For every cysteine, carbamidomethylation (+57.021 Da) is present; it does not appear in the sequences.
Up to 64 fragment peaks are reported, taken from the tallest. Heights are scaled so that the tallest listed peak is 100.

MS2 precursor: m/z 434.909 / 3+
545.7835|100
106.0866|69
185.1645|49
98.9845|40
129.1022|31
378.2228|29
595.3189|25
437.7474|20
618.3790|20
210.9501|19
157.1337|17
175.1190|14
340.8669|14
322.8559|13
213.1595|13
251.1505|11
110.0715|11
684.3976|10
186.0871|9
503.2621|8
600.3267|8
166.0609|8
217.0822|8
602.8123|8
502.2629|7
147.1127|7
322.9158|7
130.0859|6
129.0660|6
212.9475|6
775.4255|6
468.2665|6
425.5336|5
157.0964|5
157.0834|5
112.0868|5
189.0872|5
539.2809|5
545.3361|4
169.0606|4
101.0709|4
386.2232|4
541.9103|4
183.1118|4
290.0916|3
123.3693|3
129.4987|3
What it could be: {"IVSESGIGAGTRR": "90%"}
Modified residues: none
Calculated monoisotopic mass: 1301.7052 Da
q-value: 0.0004
Order not fixed by the main ion series: S5-R12
Fragment assignments: 175.1190 y1, 437.7474 y9^2, 502.2629 y10^2, 545.7835 y11^2, 595.3189 y12^2, 213.1595 b2, 600.3267 y6-NH3, 185.1645 a2, 186.0871 internal GAG, 112.0868 immonium R-NH3

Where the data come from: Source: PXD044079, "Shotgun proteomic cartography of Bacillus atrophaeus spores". The sample analysed here came from Bacillus atrophaeus ATCC 9372. Experimental condition: strain: ATCC 9372; material: spores; extract: SDS-PAGE single band, trypsin digest. Peptides were generated by digestion with trypsin. The experiment used Q Exactive HF as its mass spectrometer.